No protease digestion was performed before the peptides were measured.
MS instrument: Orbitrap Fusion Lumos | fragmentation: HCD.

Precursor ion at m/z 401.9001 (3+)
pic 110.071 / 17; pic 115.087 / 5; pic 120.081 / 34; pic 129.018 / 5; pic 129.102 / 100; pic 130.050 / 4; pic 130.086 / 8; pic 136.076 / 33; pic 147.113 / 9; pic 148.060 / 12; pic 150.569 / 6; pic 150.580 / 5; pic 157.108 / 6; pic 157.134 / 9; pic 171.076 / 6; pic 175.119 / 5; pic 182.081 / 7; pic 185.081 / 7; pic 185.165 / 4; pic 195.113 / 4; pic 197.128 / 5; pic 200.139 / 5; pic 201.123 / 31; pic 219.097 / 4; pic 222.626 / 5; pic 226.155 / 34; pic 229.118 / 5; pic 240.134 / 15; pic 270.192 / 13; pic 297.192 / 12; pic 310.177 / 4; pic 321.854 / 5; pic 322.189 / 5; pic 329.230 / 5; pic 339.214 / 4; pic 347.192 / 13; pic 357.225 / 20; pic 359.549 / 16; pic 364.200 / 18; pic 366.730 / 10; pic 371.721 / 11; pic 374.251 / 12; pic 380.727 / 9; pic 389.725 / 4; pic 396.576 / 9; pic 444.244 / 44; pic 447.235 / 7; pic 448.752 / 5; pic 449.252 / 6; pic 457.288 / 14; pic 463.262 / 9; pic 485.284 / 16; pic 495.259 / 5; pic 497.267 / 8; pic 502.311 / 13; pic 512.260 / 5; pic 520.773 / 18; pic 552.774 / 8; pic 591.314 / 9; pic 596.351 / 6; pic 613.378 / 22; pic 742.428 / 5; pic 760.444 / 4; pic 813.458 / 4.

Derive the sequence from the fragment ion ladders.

The precursor at m/z 401.9001 with charge 3+ has a neutral mass of 1202.678 Da.

y series | from C-terminus | start H2O + H+ (19.018):
y1 148.060: +129.042 = E
y2 219.097: +71.037 = A
y3 347.192: +128.095 = K
y4 444.244: +97.052 = P
y5 591.314: +147.070 = F
MH+ minus the last y ion: 612.37 = a gap that this step does not resolve

b series (read from the N-terminus; start 1.007, a proton):
b2 270.192: +269.185 = a gap that may be L/I + R (this step gives no order)
b3 357.225: +87.033 = S
b4 485.284: +128.059 = Q
b5 613.378: +128.094 = K
b6 760.444: +147.066 = F

Putting the steps together: (269.185 Da)SQKFPKAE. This is not a full sequence.

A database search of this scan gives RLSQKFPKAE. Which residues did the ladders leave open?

- RL: calculated 269.185, observed 269.185
Peptide mass: 1202.677 Da (calculated).

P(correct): 99%
Marked peaks: 120.081 -> F immonium, 130.050 -> y1-H2O, 148.060 -> y1, 219.097 -> y2, 222.626 -> y4(2+), 270.192 -> b2, 297.192 -> int(PKA), 329.230 -> a3, 339.214 -> b3-H2O, 347.192 -> y3, 357.225 -> b3, 371.721 -> b6-H2O(2+), 380.727 -> b6(2+), 444.244 -> y4, 457.288 -> a4, 485.284 -> b4, 591.314 -> y5, 596.351 -> b5-NH3, 613.378 -> b5, 760.444 -> b6